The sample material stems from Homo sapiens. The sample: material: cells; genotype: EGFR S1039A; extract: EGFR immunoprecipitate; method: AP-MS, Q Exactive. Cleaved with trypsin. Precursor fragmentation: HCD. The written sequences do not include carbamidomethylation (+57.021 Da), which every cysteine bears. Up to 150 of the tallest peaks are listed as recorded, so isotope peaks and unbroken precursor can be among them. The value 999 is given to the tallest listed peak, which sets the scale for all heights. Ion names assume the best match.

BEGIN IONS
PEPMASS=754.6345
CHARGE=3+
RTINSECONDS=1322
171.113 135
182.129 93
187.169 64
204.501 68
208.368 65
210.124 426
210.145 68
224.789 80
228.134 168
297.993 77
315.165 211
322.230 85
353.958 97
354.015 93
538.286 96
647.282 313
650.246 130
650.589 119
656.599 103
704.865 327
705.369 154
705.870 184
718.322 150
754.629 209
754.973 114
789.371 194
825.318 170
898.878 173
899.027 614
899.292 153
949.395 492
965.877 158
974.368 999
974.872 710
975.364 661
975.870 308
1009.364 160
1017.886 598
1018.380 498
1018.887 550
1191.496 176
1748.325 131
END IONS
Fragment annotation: 210.124 = b2-18; 228.134 = b2; 315.165 = b3; 718.322 = y7; 754.629 = precursor^3+; 789.371 = y8; 949.395 = y9; 974.368 = y17^2+; 974.872 = y17^2+ isotope; 1009.364 = y18-17^2+; 1017.886 = y18^2+; 1018.380 = y18^2+ isotope; 1018.887 = y18^2+ 2nd isotope; 1191.496 = y11
Sequence: [Acetyl]-GKSPSDCCHNQCAAGCTGPR (90%)
Mods: acetylation on the N-terminus | Matched intensity: 53% | Bonds covered: 6 of 19 | Source protein: Epidermal growth factor receptor (EGFR, P00533) | Protein's organism: Homo sapiens | Residues whose order the peaks leave open: G1-K2, P4-H9, N10-Q11, A14-R20